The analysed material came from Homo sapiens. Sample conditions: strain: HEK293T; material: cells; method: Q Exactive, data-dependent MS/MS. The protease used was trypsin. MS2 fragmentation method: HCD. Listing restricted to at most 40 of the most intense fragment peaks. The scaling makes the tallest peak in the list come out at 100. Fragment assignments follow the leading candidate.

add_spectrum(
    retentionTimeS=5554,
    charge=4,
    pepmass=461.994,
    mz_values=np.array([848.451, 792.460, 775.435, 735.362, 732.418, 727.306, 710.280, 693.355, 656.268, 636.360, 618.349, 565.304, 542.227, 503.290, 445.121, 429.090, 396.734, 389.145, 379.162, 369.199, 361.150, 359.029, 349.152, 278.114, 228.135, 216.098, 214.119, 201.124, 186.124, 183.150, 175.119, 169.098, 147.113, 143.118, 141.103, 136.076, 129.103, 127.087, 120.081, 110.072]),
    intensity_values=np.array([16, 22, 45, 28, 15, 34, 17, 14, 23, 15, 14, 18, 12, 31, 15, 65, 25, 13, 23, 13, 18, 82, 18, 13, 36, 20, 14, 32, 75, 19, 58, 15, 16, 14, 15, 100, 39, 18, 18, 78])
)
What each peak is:
y1+ +R: 175.119
y6+: 792.460
y6++: 396.734
y8++ +NV: 503.290
b3+ +YSQ: 379.162
b4+ +Y: 542.227
b5+ +N: 656.268
b6+ +A: 727.306
y6-NH3+: 775.435
b3-H2O+: 361.150
b6-NH3+: 710.280
int NV-CO: 186.124
int NV: 214.119
int SQ: 216.098
int LN: 228.135
int YN: 278.114
int YNA: 349.152
int PLHNR: 618.349
imm H: 110.072
imm Y: 136.076
ID: YSQYNALNVPLHNRR (0.99)
Chemical formula: C81H125N27O23 | Explained intensity: 58% | Backbone bonds with an ion: 7 of 14 | From protein: Protein phosphatase 1 regulatory subunit 21 (PPP1R21, Q6ZMI0) | Protein positions: 233-247 | Organism: Homo sapiens | Order not fixed by the main ion series: Y1-Q3, N8-V9, P10-R14